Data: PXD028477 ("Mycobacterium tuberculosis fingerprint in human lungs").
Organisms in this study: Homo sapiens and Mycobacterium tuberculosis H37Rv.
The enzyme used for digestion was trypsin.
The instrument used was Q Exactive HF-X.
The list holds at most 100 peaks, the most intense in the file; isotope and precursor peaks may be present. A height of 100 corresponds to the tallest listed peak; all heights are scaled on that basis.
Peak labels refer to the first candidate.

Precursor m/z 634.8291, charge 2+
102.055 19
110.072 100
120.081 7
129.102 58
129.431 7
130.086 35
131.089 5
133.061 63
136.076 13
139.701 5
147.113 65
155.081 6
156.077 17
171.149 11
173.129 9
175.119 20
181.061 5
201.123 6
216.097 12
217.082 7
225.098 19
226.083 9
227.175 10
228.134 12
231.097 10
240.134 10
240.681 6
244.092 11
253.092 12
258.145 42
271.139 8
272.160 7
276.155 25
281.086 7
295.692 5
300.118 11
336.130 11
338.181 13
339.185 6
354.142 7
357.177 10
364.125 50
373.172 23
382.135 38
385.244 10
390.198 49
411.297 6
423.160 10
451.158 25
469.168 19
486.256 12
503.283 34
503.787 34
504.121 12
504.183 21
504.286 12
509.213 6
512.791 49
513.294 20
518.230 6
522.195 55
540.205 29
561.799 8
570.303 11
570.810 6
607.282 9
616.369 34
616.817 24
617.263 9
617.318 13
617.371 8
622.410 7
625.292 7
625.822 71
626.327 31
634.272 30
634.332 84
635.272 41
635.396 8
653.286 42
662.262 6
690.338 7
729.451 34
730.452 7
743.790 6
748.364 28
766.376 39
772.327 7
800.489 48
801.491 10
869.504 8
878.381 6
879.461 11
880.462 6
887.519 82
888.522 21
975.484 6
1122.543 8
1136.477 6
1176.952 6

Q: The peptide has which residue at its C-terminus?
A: That is lysine (K).

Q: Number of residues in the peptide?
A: Its length is 11 residues.

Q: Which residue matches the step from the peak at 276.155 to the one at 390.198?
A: A residue mass of 114.043, that of asparagine (N), matches the observed gap of 114.043.

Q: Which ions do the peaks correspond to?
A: 102.055 a1; 110.072 imm. H; 129.102 y1-H2O; 130.086 y1-NH3; 131.089 y1-NH3 isotope; 147.113 y1; 216.097 int NE-CO; 217.082 a2; 225.098 int HS; 226.083 int NE-H2O; 227.175 int IL; 228.134 int LN; 244.092 int NE; 253.092 int DH; 258.145 y2-H2O; 272.160 int SAI; 276.155 y2; 354.142 a3; 357.177 int LNE; 364.125 b3-H2O; 373.172 y3-NH3; 382.135 b3; 385.244 int SAIL; 390.198 y3; 411.297 int AILL; 451.158 b4-H2O; 469.168 b4; 486.256 y4-NH3; 503.283 y4; 512.791 y9^2+; 513.294 y9^2+ isotope; 522.195 b5-H2O; 540.205 b5; 561.799 y10-NH3^2+; 570.303 y10^2+; 570.810 y10^2+ isotope; 616.369 y5; 625.292 a6; 625.822 precursor-H2O^2+; 626.327 precursor-H2O^2+ isotope; 653.286 b6; 729.451 y6; 730.452 y6 isotope; 748.364 b7-H2O; 766.376 b7; 800.489 y7; 801.491 y7 isotope; 869.504 y8-H2O; 879.461 b8; 880.462 b8 isotope; 887.519 y8; 888.522 y8 isotope; 975.484 b9-H2O; 1122.543 b10

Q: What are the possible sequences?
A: EDHSAILLNEK, firm